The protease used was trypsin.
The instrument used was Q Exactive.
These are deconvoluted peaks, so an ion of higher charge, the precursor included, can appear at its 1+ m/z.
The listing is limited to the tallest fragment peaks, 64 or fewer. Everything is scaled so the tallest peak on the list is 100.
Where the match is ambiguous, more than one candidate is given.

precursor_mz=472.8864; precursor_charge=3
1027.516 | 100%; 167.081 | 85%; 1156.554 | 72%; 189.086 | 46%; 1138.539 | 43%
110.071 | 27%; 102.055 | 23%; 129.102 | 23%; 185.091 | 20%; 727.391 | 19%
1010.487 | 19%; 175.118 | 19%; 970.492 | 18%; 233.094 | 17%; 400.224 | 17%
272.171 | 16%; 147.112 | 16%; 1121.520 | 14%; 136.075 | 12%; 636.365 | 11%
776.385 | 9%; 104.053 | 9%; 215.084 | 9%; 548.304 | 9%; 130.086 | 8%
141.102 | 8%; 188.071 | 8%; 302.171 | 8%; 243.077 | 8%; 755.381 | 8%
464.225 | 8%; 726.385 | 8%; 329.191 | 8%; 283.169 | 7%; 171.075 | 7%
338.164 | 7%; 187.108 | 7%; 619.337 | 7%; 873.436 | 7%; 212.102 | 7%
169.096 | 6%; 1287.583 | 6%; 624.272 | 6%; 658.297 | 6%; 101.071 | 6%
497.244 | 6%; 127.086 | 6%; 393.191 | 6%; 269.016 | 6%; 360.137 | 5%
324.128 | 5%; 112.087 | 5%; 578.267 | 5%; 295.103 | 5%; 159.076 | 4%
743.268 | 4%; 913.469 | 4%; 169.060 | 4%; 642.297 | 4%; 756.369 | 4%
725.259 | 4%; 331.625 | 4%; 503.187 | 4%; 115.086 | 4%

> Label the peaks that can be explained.
| m/z | ion |
|---|---|
| 175.118 | y1 |
| 272.171 | y2 |
| 283.169 | y4^2+ |
| 636.365 | y5 |
| 913.469 | y7 |
| 970.492 | y8 |
| 1027.516 | y9 |
| 1156.554 | y10 |
| 1287.583 | y11 |
| 548.304 | y4-NH3 |
| 619.337 | y5-NH3 |
| 1010.487 | y9-NH3 |
| 1138.539 | y10-H2O |
| 243.077 | b2-H2O |
| 102.055 | a1 |
| 233.094 | a2 |
| 104.053 | immonium M |
| 110.071 | immonium H |
| 112.087 | immonium R-NH3 |
| 136.075 | immonium Y |

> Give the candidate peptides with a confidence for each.
EMEGGNYAHRPR
How sure: high, 99%

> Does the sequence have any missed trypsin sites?
No site was missed.

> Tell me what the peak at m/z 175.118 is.
The signal at m/z 175.118 corresponds to y1, namely the last residue (R), charge 1+.

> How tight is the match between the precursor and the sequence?
The theoretical m/z is 472.8861, which gives an error of +0.7 ppm.